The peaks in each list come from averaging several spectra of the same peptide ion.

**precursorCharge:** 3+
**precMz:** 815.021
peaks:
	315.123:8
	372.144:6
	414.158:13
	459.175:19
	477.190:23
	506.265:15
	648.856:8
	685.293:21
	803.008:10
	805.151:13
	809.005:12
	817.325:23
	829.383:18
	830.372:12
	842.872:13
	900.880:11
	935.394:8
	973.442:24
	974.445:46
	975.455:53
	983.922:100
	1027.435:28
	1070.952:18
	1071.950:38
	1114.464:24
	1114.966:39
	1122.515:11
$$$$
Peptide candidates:
1. GSASSSPADYEYYVHYTEFNR | probable, 90%
Molecular formula: C109H147N27O38
Monoisotopic mass: 2442.0400 Da
Share of listed intensity explained: 50%
Bond coverage: 6 of 20
Order not fixed by the main ion series: G1-A3, A8-H15, Y16-R21
Peaks accounted for: y6 at 829.38, y14²⁺ at 935.39, y15²⁺ at 983.92, y16²⁺ at 1027.44, y17²⁺ at 1070.95, y18²⁺ at 1114.46, b6 at 477.19, b5-H2O at 372.14, b6-H2O at 459.18, parent-H2O³⁺ at 809.01, y6 M+1 at 830.37, y18²⁺ M+1 at 1114.97

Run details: Taxonomy: Zea mays. Fragmentation type: CID.